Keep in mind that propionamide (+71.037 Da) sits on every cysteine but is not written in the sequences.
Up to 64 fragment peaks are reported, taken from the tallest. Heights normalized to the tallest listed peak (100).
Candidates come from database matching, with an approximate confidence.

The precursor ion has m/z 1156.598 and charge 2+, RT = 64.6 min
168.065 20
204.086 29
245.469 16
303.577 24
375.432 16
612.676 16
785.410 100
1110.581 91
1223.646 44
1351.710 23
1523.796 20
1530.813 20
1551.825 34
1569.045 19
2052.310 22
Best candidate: TNLDGM[Oxidation]ITVQLPEVPANENIK
P(correct): 0.90
Chemical formula: C99H166N26O35S
Calculated monoisotopic mass: 2311.1730 Da
Explained intensity: 59%
Bond coverage: 5 of 20
Protein's organism: Bos taurus
Residues the ladder does not order: T1-I7, T8-V9, P12-V14, P15-K21
Peak assignments:
  785.410 y7+
  1110.581 y10+
  1223.646 y11+
  1551.825 y14+
  1351.710 y12+

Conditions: The biological material was derived from Bos taurus. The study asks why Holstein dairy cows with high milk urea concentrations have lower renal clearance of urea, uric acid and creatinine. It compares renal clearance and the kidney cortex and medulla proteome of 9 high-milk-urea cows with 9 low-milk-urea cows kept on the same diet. Conditions of this sample: strain: German Holstein; material: kidney cortex and medulla; medium: total mixed ration, 15% crude protein. Enzyme: trypsin. MS used: Q Exactive HF.